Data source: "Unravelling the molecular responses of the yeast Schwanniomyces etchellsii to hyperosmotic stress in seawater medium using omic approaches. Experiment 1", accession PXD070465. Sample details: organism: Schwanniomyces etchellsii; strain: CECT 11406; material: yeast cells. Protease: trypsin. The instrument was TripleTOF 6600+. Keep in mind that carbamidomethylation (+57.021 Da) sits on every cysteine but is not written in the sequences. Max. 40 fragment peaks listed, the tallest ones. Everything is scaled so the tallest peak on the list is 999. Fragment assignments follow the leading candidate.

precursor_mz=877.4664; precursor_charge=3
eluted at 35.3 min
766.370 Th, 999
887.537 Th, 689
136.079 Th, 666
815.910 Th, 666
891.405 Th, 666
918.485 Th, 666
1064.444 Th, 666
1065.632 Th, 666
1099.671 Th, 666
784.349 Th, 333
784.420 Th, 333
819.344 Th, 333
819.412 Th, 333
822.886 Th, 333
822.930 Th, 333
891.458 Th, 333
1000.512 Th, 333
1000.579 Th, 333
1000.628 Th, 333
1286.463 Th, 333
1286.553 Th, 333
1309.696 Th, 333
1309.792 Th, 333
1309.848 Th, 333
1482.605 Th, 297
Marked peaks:
887.537  y8
1000.628  y9
1099.671  y10
1309.848  y12
1064.444  b10
766.370  b14^2
815.910  b15^2
ID: KDDDESSLSSKEPIVLNALLTLSR (prob. 60%)